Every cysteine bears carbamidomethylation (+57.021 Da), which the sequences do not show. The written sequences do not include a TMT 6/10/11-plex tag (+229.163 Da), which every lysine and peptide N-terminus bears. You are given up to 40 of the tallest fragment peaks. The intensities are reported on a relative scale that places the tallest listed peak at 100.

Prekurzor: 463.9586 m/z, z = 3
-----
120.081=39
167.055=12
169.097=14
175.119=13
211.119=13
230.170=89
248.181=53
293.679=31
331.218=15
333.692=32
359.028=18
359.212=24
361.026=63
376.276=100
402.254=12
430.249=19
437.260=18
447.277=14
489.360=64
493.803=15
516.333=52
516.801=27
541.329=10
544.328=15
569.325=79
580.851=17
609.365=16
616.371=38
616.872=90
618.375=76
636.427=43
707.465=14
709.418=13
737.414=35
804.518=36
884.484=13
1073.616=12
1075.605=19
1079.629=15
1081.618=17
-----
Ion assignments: 376.276 (y1), 230.170 (whole tag), 569.325 (b3-NH3), 489.360 (y2), 516.333 (y7++), 636.427 (y3), 120.081 (imm(F)), 804.518 (y5), 737.414 (b5-NH3), 333.692 (b4-NH3++), 293.679 (b3++), 359.212 (b1), 430.249 (b2), 331.218 (a1), 707.465 (y4), 169.097 (internal PA), 884.484 (b6-NH3), 402.254 (a2)
Hits:
#1 EARPAFLK (very strong, 99%)
Modified residues: only the fixed ones
Elemental formula: C59[13C]8H110N14[15N]2O15
Precursor error: -0.4 ppm
Intensity explained: 55%
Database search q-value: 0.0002
From protein: Rho guanine nucleotide exchange factor 17 (ARHGEF17, Q96PE2)
Organism: Homo sapiens

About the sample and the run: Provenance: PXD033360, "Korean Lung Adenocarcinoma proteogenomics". Derived from Homo sapiens. Experimental condition: material: lung tissue; clinical group: never-smoker lung adenocarcinoma without EGFR or ALK alteration; extract: tryptic peptides, high-pH reversed-phase fraction, global proteome; fraction: 10. Proteolysis was carried out with trypsin. MS instrument: Q Exactive | fragmentation: HCD.